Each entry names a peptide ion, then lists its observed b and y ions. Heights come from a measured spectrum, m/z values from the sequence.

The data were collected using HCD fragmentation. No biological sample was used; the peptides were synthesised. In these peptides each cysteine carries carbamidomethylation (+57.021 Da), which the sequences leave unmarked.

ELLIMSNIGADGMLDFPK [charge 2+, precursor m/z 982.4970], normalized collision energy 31
• 147.113 → 6 [y1]
• 243.134 → 70 [b2]
• 244.166 → 33 [y2]
• 356.218 → 80 [b3]
• 391.234 → 28 [y3]
• 469.302 → 18 [b4]
• 506.261 → 13 [y4]
• 619.345 → 6 [y5]
• 807.407 → 34 [y7]
• 914.502 → 6 [b8]
• 922.434 → 13 [y8]
• 993.471 → 11 [y9]
• 1050.492 → 100 [y10]
• 1163.577 → 24 [y11]
• 1277.620 → 13 [y12]
• 1364.651 → 38 [y13]
• 1495.692 → 32 [y14]
• 1608.776 → 7 [y15]

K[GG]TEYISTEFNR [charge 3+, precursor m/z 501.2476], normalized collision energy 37
• 175.119 → 33 [y1]
• 283.140 → 2 [y4^2]
• 289.162 → 12 [y2]
• 333.664 → 2 [y5^2]
• 344.193 → 8 [b2]
• 436.230 → 89 [y3]
• 473.235 → 30 [b3]
• 565.273 → 66 [y4]
• 636.299 → 74 [b4]
• 666.321 → 60 [y5]
• 749.383 → 10 [b5]
• 753.353 → 100 [y6]
• 866.437 → 5 [y7]

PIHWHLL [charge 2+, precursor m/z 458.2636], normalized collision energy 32
• 132.102 → 27 [y1]
• 211.144 → 29 [b2]
• 245.186 → 36 [y2]
• 336.174 → 86 [b5^2]
• 348.203 → 46 [b3]
• 353.195 → 59 [y5^2]
• 382.245 → 100 [y3]
• 392.716 → 15 [b6^2]
• 409.737 → 17 [y6^2]
• 534.282 → 29 [b4]
• 568.324 → 39 [y4]
• 671.341 → 68 [b5]
• 705.383 → 66 [y5]
• 784.425 → 8 [b6]
• 818.467 → 18 [y6]

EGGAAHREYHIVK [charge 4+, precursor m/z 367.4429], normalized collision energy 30
• 147.113 → 100 [y1]
• 180.136 → 5 [y3^2]
• 246.181 → 52 [y2]
• 248.666 → 7 [y4^2]
• 315.515 → 6 [y7^3]
• 330.197 → 10 [y5^2]
• 340.167 → 4 [b7^2]
• 359.265 → 18 [y3]
• 361.202 → 37 [y8^3]
• 384.881 → 74 [y9^3]
• 408.560 → 43 [y10^3]
• 427.567 → 46 [y11^3]
• 440.886 → 2 [b12^3]
• 446.574 → 27 [y12^3]
• 472.769 → 11 [y7^2]
• 496.324 → 7 [y4]
• 541.299 → 36 [y8^2]
• 576.817 → 47 [y9^2]
• 612.336 → 18 [y10^2]
• 640.847 → 2 [y11^2]
• 679.327 → 5 [b7]
• 788.430 → 2 [y6]

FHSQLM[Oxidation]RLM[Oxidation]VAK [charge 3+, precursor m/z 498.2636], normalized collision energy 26
• 147.113 → 12 [y1]
• 218.150 → 6 [y2]
• 285.135 → 62 [b2]
• 372.167 → 4 [b3]
• 497.283 → 3 [y8^2]
• 515.269 → 4 [b8^2]
• 561.312 → 4 [y9^2]
• 588.786 → 14 [b9^2]
• 604.828 → 100 [y10^2]
• 638.320 → 10 [b10^2]
• 673.358 → 11 [y11^2]
• 673.839 → 15 [b11^2]

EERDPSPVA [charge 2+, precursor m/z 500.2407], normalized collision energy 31
• 189.123 → 2 [y2]
• 286.176 → 19 [y3]
• 314.140 → 2 [b5^2]
• 357.656 → 6 [b6^2]
• 406.183 → 23 [b7^2]
• 415.194 → 2 [b3]
• 455.717 → 2 [b8^2]
• 530.221 → 7 [b4]
• 627.273 → 3 [b5]
• 714.305 → 100 [b6]
• 741.389 → 3 [y7]
• 870.432 → 1 [y8]
• 910.427 → 4 [b8]

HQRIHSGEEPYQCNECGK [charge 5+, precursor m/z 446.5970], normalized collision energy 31
• 147.113 → 9 [y1]
• 204.134 → 10 [y2]
• 266.125 → 3 [b2]
• 272.812 → 1 [b7^3]
• 315.827 → 6 [b8^3]
• 336.688 → 10 [b5^2]
• 358.841 → 12 [b9^3]
• 364.165 → 18 [y3]
• 380.204 → 6 [b6^2]
• 391.192 → 5 [b10^3]
• 408.715 → 10 [b7^2]
• 422.226 → 1 [b3]
• 473.236 → 51 [b8^2]
• 493.208 → 7 [y4]
• 535.310 → 1 [b4]
• 537.757 → 100 [b9^2]
• 586.284 → 23 [b10^2]
• 607.250 → 10 [y5]
• 667.815 → 4 [b11^2]
• 672.369 → 6 [b5]
• 767.281 → 11 [y6]
• 895.340 → 1 [y7]